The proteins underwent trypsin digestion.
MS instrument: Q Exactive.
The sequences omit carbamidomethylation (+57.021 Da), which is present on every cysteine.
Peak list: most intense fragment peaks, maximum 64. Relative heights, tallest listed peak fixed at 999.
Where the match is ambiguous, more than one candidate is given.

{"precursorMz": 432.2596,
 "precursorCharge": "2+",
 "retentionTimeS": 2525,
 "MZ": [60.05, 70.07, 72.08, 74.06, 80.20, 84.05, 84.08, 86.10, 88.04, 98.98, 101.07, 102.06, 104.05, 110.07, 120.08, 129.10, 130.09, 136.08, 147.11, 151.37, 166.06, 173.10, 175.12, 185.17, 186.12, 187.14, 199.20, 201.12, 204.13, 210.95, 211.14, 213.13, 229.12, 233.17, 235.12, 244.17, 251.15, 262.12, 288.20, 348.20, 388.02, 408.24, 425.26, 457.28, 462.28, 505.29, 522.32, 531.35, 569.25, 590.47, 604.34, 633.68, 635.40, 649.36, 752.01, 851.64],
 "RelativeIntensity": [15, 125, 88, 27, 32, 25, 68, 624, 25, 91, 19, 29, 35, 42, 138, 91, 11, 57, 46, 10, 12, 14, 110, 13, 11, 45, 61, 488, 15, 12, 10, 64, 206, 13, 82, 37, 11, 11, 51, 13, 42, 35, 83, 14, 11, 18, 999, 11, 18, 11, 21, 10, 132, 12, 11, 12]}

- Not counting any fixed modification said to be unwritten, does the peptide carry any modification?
  No reportable modification.

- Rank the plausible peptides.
  DILPHLR
Conf.: very high, 99%

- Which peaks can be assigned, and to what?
  70.07 immonium P | 86.10 immonium L/I | 88.04 a1+ | 110.07 immonium H | 175.12 y1+ | 201.12 a2+ | 211.14 internal LP | 229.12 b2+ | 235.12 internal PH | 251.15 internal HL | 288.20 y2+ | 348.20 internal LPH | 408.24 y3-NH3+ | 425.26 y3+ | 505.29 y4-NH3+ | 522.32 y4+ | 635.40 y5+

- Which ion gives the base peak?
  The annotation at m/z 522.32 is y4+, which stands for the last 4 residues (PHLR), charge 1+.

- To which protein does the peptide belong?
  Uncharacterized protein (FUT82_13035, A0AAE6IV66, Treponema phagedenis), residues 82 to 88 (other genes whose proteins hold it: 1).

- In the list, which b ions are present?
  b2.

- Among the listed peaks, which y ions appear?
  y1, y2, y3, y4 and y5.